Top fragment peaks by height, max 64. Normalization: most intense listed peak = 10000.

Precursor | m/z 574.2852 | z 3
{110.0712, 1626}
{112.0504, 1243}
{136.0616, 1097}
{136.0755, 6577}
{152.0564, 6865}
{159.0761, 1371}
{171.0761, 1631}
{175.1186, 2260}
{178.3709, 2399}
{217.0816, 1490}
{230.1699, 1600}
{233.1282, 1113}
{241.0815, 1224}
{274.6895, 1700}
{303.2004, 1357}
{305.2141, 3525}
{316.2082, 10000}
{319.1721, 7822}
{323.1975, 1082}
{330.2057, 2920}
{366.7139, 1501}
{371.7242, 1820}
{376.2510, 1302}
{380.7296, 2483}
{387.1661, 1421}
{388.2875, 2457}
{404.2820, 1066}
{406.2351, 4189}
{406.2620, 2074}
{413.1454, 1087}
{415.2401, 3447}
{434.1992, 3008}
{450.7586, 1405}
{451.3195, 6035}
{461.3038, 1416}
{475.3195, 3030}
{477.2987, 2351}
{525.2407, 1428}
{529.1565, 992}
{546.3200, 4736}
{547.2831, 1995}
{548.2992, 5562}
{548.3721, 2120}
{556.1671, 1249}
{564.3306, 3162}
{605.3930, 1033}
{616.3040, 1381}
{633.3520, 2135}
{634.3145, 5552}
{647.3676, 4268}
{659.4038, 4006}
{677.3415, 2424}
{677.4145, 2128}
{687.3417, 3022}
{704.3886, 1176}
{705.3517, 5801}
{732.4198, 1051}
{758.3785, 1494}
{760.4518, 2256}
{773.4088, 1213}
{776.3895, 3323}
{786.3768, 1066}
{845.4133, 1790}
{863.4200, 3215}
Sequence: (+304.21)-TASLT(+79.97)SAASIDGSR - favoured, 75%; or (+304.21)-TASLTS(+79.97)AASIDGSR - outside chance, 10%; or (+304.21)-TAS(+79.97)LTSAASIDGSR - outside chance, 10%
From protein: Protein NDRG2 (Ndrg2, Q9QYG0) | Location: 330-343 | Taxon: Mus musculus
Fragment matches (top candidate): y(1) at 175.1186, intact tag at 305.2141, y(3) at 319.1721, b(1) at 406.2620, y(4) at 434.1992, b(2) at 477.2987, b(3)-H2O at 546.3200, y(5) at 547.2831, b(3) at 564.3306, y(6)-H2O at 616.3040, y(6) at 634.3145, b(4)-H2O at 659.4038, b(4) at 677.4145, y(7)-H2O at 687.3417, y(7) at 705.3517, y(8)-H2O at 758.3785, b(5)-H3PO4 at 760.4518, y(8) at 776.3895, y(9)-H2O at 845.4133, y(9) at 863.4200

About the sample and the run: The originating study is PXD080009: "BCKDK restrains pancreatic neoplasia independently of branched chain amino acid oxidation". Organism of origin: Mus musculus. Sample conditions: material: pancreas tissue; extract: phosphopeptide enrichment (Fe-NTA). Peptides were generated by digestion with trypsin. Spectra were acquired by HCD fragmentation; the instrument was Orbitrap Fusion Lumos.